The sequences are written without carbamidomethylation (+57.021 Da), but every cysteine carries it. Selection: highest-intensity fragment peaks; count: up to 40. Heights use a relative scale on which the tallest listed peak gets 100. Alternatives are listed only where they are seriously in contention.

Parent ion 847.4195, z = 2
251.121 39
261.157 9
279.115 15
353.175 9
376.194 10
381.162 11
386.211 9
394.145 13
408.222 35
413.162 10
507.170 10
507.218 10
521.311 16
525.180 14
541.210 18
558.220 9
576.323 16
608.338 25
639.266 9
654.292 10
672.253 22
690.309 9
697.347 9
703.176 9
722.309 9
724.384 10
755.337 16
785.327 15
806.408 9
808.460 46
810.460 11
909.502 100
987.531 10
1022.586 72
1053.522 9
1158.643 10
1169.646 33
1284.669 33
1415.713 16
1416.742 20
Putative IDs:
1) MFMDFLTSLSIFGGK, probability 0.99
PTMs: none; Chemical formula: C79H120N16O21S2; Mass error: -0.6 ppm; Share of listed intensity explained: 70%; Cleavages seen: 10 of 14; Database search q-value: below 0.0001; Observed mass: 1692.824 Da
Labelled peaks:
251.121 39 a2
261.157 9 y3
279.115 15 b2
353.175 9 n/a
376.194 10 n/a
381.162 11 n/a
386.211 9 n/a
394.145 13 n/a
408.222 35 y4
413.162 10 n/a
507.170 10 b4-H2O
507.218 10 n/a
521.311 16 y5
525.180 14 b4
541.210 18 internal FMDF
558.220 9 n/a
576.323 16 y11-H2O 2+
608.338 25 y6
639.266 9 n/a
654.292 10 n/a
672.253 22 b5
690.309 9 n/a
697.347 9 n/a
703.176 9 n/a
722.309 9 n/a
724.384 10 n/a
755.337 16 n/a
785.327 15 b6
806.408 9 n/a
808.460 46 y8
810.460 11 n/a
909.502 100 y9
987.531 10 n/a
1022.586 72 y10
1053.522 9 n/a
1158.643 10 n/a
1169.646 33 y11
1284.669 33 y12
1415.713 16 y13
1416.742 20 n/a

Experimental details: This sample is of Arabidopsis thaliana origin. Digested with trypsin. The mass spectrometer used for acquisition was maXis.